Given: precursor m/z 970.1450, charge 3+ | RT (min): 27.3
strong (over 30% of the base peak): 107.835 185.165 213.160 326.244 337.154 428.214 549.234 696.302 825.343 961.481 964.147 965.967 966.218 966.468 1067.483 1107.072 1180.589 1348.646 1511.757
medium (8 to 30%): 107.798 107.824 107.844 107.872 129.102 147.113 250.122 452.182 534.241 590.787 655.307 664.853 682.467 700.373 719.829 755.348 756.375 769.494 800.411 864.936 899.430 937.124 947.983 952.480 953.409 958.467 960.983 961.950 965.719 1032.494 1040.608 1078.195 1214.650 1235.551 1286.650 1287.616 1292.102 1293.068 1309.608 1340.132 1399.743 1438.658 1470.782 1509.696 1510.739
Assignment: VILISRSPSSC[+71.0371]GGAAEEINKEFPDSCK (fairly high, 90%)
Molecular formula: C123H202N34O43S2
Monoisotopic mass: 2907.4106 Da
Mass error: +0.9 ppm
Share of listed intensity explained: 62%
Taxon: Akkermansia muciniphila
Assignments: y1-H2O at 129.102; y1 at 147.113; a2 at 185.165; b2 at 213.160; y2 at 250.122; b3 at 326.244; y3 at 337.154; y4 at 452.182; y9^2 at 534.241; y5 at 549.234; y10^2 at 590.787; y11^2 at 655.307; b13^2 at 664.853; b6 at 682.467; y6 at 696.302; b14^2 at 700.373; y12^2 at 719.829; y13^2 at 755.348; b7 at 769.494; b16^2 at 800.411; y7 at 825.343; b17^2 at 864.936; y25^3 at 899.430; y26^3 at 937.124; parent-H2O^3 at 964.147; b10 at 1040.608; y9 at 1067.483; b21^2 at 1107.072; b11 at 1214.650; y23^2 at 1235.551; b24^2 at 1286.650; y24^2 at 1292.102; y11 at 1309.608; y25-NH3^2 at 1340.132; y25^2 at 1348.646; b14 at 1399.743; y12 at 1438.658; b15 at 1470.782; y13 at 1509.696

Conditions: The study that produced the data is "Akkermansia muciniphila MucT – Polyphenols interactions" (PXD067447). Species sampled: Akkermansia muciniphila ATCC BAA-835. Sample conditions: strain: MucT (ATCC BAA-835); material: cells; medium: basal medium; treatment: vehicle control; time: 21 h. The proteins underwent trypsin digestion. The measurements used Orbitrap Exploris 480 as the mass spectrometer and HCD for fragmentation.